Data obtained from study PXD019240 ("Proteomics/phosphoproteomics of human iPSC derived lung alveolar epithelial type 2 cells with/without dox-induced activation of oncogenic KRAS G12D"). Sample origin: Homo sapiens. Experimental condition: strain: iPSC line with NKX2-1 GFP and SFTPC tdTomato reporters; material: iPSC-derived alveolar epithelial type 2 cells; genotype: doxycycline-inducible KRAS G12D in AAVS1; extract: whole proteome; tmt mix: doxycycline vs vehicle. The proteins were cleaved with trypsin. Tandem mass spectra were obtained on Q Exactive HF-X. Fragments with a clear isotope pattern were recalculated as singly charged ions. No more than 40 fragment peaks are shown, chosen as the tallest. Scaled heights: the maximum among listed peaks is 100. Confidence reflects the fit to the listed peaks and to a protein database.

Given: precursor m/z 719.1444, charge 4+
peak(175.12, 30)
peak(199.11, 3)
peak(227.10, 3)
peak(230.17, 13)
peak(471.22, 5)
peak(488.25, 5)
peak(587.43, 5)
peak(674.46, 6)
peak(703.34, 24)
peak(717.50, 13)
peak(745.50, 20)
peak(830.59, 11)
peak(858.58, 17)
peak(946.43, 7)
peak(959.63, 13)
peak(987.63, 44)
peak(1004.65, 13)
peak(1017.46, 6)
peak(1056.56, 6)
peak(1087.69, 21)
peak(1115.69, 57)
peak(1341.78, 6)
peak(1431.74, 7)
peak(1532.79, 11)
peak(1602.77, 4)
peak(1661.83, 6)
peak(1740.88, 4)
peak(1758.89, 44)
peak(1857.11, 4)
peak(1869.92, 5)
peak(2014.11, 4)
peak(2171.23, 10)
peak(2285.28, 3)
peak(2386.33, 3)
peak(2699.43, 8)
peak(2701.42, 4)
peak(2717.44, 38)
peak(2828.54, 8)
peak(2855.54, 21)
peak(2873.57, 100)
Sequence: [+229.1629]-K[+229.1629]SALEQPETGK[+229.1629]AGADGGTPTDR, confident, 99%
Theoretical neutral mass: 2872.5499 Da | Precursor mass error: -0.5 ppm | Cleavages seen: 15 of 21 | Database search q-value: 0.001 | Species: Homo sapiens | Residues the ladder does not order: G10-K11, G13-D15, P19-D21
Annotated peaks: y1 = 175.12, internal TP = 199.11, internal PE = 227.10, whole tag = 230.17, y4-NH3 = 471.22, y4 = 488.25, b1 = 587.43, b2 = 674.46, y7 = 703.34, a3 = 717.50, b3 = 745.50, a4 = 830.59, b4 = 858.58, y10 = 946.43, a5 = 959.63, b5 = 987.63, y11 = 1017.46, a6 = 1087.69, b6 = 1115.69, b8 = 1341.78, y13 = 1431.74, y14 = 1532.79, y15 = 1661.83, y16-H2O = 1740.88, y16 = 1758.89, b11 = 1857.11, y17-NH3 = 1869.92, b15 = 2171.23, b17 = 2285.28, b18 = 2386.33, p = 2873.57